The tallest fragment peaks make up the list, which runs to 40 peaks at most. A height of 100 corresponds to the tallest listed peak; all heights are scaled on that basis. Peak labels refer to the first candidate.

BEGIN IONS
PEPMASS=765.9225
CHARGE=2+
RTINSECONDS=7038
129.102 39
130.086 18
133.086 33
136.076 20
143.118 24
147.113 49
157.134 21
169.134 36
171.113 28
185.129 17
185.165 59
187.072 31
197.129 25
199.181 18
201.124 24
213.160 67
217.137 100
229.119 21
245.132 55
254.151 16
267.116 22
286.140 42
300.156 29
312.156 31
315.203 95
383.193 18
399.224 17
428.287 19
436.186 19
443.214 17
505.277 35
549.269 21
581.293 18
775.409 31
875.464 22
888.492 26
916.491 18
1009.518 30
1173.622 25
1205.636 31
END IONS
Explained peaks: 217.137 a2 | 245.132 b2 | 147.113 y1 | 286.140 int(GEV) | 129.102 y1-H2O | 505.277 y4 | 775.409 y7 | 300.156 int(IGE) | 888.492 y8 | 1173.622 y11 | 130.086 y1-NH3 | 399.224 int(IGEV)
Leading candidate: MLIGEVIGNVWATK - fairly confident, 90%
Molecular formula: C70H115N17O19S
Bond coverage: 6 of 13
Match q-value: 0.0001
Protein: Ethanolamine utilization protein EutN/carboxysome structural protein Ccml (eutN, D5RF30)
Protein positions: 1-14
Species: Fusobacterium nucleatum
Order not fixed by the main ion series: M1-L2, G4-V6, G8-V10, W11-T13

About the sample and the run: The sample derives from Fusobacterium nucleatum subsp. nucleatum ATCC 23726. Recorded for this sample: strain: ATCC 23726; material: cells; genome: NZ_CP028109.1. The protein sample was treated with trypsin for digestion. Acquisition details: instrument Orbitrap Fusion, fragmentation HCD.